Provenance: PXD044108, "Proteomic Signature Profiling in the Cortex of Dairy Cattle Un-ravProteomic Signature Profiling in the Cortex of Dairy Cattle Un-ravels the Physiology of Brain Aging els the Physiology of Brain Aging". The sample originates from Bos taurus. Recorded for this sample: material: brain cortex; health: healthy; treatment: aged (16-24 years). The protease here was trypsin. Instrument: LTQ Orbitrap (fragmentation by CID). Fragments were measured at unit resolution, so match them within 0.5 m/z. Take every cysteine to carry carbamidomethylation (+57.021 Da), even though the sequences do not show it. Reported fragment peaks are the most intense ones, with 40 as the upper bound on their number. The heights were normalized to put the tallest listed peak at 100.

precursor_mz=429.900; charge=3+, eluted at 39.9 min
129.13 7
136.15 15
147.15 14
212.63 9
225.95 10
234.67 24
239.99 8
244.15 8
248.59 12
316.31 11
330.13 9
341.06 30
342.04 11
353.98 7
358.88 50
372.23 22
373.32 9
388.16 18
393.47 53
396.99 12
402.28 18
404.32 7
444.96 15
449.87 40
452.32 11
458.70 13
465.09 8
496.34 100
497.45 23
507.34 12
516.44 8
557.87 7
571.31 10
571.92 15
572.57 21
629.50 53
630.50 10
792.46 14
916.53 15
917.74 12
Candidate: RTTHYGSLPQK
Est. probability: 0.99
Also possible: none close
Calculated mass: 1286.6731 Da | Precursor neutral mass: 1286.678 Da
Matched peaks:
  496.34 b4+
  393.47 b7-H2O++
  629.50 y6+
  358.88 b6++
  449.87 b8-H2O++
  497.45 b4+ isotope
  372.23 y3+
  402.28 b7++
  916.53 b8+
  136.15 immonium Y
  792.46 y7+
  147.15 y1+
  458.70 b8++
  248.59 b4++
  396.99 y7++
  571.31 b10++
  630.50 y6+ isotope
  330.13 b5++
  465.09 y8++